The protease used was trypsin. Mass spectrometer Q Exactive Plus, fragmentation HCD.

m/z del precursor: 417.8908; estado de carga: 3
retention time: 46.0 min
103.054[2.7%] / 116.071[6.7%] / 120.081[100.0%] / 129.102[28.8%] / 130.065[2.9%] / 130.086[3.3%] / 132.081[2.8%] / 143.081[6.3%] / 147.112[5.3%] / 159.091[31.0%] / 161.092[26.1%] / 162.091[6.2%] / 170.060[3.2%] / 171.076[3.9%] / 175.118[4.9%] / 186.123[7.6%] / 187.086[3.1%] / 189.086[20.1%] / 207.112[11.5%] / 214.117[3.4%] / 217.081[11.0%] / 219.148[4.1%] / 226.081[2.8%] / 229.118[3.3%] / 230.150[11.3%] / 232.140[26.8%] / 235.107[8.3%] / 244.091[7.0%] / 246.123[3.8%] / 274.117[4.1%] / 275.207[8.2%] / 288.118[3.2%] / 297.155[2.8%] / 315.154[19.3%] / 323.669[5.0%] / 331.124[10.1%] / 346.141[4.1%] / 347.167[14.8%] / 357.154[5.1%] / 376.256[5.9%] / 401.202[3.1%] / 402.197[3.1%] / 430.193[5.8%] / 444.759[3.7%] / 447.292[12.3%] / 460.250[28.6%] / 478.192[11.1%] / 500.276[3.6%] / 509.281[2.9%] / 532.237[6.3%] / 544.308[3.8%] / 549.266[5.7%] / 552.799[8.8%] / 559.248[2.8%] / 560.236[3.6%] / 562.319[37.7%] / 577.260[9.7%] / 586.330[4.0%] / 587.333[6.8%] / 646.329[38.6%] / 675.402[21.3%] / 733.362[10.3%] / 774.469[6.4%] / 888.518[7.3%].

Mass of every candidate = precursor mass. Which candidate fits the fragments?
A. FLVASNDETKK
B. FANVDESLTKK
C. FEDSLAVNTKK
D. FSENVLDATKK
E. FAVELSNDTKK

Answer: D
Matched fragment ions of the b and y series: 4 for A, 5 for B, 4 for C, 14 for D and 4 for E.

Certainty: 99%
Peak annotations:
y1 147.112
y2 275.207
y3 376.256
y4 447.292
y5 562.319
y6 675.402
y7 774.469
y8 888.518
y8++ 444.759
y9++ 509.281
y10++ 552.799
b2 235.107
b4 478.192
b5 577.260
y1-H2O 129.102
y1-NH3 130.086
y5-H2O 544.308
y9-H2O++ 500.276
b3-H2O 346.141
b5-H2O 559.248
b5-NH3 560.236
a2 207.112
a5 549.266
NV-CO internal 186.123
NV internal 214.117
SE internal 217.081
EN-H2O internal 226.081
LD internal 229.118
TK internal 230.150
EN internal 244.091
DAT internal 288.118
SEN internal 331.124
LDAT internal 401.202
SENV internal 430.193
imm. F 120.081
Probably mixed in: TSWLDGR/2 at m/z 417.71, with y1 175.118, b2 189.086, y2 232.140, y3 347.167, y4 460.250, y5 646.329, y6 733.362